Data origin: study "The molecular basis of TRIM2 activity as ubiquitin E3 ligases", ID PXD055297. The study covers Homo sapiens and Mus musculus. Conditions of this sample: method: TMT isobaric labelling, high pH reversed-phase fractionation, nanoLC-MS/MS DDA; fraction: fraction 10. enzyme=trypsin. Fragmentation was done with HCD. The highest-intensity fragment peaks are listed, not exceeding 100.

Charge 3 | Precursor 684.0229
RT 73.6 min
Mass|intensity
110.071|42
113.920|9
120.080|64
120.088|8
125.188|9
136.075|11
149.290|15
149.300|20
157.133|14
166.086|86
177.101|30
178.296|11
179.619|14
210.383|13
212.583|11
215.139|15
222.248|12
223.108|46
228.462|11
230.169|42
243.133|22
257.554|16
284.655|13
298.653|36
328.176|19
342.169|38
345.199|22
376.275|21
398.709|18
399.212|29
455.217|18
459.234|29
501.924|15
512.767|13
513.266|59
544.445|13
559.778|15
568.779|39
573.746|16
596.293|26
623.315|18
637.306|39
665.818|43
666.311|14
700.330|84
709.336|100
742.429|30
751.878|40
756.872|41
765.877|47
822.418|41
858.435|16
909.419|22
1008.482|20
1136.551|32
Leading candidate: (tmt)-DNHSPEVQHGSLLALGF, near certain
Molecular formula: C88[13C]4H141N24[15N]O28; Calculated monoisotopic mass: 2049.0482 Da; Error: -0.7 ppm; Intensity explained: 68%; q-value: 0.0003; Order not fixed by the main ion series: P5-E6, A14-L15
What each peak is: 166.09 y1; 223.11 y2; 345.20 b1; 459.23 b2; 596.29 b3; 298.65 b3^2; 342.17 b4^2; 909.42 b6; 455.22 b6^2; 1008.48 b7; 1136.55 b8; 568.78 b8^2; 637.31 b9^2; 665.82 b10^2; 709.34 b11^2; 765.88 b12^2; 822.42 b13^2; 513.27 y10-NH3^2; 666.31 b4-NH3; 559.78 b8-H2O^2; 700.33 b11-H2O^2; 756.87 b12-H2O^2; 110.07 immonium H; 120.08 immonium F; 230.17 whole tag